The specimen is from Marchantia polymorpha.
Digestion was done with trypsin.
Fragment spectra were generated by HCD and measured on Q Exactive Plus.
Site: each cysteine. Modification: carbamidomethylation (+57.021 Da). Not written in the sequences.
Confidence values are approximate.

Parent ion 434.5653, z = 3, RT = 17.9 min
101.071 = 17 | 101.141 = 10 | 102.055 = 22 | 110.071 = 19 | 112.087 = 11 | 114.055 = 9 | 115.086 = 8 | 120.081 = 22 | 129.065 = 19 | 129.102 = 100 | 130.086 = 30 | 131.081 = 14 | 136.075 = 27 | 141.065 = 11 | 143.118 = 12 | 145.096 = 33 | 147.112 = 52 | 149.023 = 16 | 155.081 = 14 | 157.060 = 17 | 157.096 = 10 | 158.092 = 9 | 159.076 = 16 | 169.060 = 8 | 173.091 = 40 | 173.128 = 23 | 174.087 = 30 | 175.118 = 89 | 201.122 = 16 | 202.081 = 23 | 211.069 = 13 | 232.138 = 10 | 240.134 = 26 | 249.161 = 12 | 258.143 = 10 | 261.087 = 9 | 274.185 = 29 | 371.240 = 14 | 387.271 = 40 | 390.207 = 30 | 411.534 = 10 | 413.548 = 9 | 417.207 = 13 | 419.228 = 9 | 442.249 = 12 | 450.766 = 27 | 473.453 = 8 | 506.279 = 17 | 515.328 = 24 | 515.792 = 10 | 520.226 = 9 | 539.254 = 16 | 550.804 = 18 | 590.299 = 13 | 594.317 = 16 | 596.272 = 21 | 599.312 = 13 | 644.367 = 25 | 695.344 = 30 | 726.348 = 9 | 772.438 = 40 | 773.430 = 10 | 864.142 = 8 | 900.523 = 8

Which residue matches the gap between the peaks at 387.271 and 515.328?
The residue matching the gap of 128.057 is glutamine (Q), residue mass 128.059.

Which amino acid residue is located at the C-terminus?
The residue is arginine (R).

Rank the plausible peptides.
NSAEKQEQLVR 99%

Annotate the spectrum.
y1 at 175.118; y3 at 387.271; a2 at 174.087; y2 at 274.185; y7++ at 450.766; y5 at 644.367; y4 at 515.328; b2 at 202.081; imm. E at 102.055; y9++ at 550.804; imm. Q at 101.071; y8-H2O++ at 506.279; y10++ at 594.317; y7-NH3++ at 442.249; imm. R-NH3 at 112.087; y1-NH3 at 158.092; y7 at 900.523

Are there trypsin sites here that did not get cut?
The count is 1, after K5.

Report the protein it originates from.
ZZ-type domain-containing protein (AXG93_4368s2420, A0A176VZR7), residues 592 to 602; number of other genes with the same peptide: 1.

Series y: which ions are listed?
y1, y2, y3, y4, y5, y7, y9 and y10.